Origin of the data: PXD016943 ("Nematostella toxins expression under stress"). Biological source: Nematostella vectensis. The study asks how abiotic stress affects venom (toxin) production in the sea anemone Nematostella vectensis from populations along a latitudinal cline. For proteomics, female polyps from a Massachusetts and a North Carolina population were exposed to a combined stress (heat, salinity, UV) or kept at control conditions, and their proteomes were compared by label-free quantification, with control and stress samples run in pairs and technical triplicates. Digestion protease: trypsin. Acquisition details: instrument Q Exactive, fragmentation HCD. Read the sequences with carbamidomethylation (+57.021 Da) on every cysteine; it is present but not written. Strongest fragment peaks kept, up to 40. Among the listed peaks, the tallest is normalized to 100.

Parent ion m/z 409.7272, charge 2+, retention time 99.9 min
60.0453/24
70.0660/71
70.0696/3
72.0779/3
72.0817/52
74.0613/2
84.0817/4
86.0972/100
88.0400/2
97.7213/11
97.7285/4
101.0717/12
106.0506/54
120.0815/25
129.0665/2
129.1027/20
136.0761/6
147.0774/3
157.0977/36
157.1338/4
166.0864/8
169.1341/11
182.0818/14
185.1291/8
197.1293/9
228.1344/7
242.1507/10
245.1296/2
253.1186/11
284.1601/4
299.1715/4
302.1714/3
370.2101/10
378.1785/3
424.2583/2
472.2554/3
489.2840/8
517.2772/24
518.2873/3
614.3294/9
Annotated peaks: Imm-L/I (86.0972) | Imm-P (70.0660) | y1 (106.0506) | Imm-V (72.0817) | Imm-F (120.0815) | b5 (517.2772) | Imm-S (60.0453) | a2 (101.0717) | internal PV-CO (169.1341) | b3 (242.1507) | b4 (370.2101) | b6 (614.3294) | internal PV (197.1293) | a5 (489.2840) | internal GLQ (299.1715) | y3-H2O (284.1601) | y3 (302.1714) | internal QFPV (472.2554) | y1-H2O (88.0400) | b2 (129.0665) | internal FP (245.1296)
Match: AGLQFPVS, strong
Modified residues: none; Formula: C38H59N9O11; Monoisotopic mass: 817.4334 Da; Precursor mass error: +7.9 ppm; Explained intensity: 74%; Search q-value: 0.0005; Protein: Macro domain-containing protein (NEMVEDRAFT_v1g201589, A7RST0); Residues: 21-28; Protein's organism: Nematostella vectensis; Specificity: one end was not made by the enzyme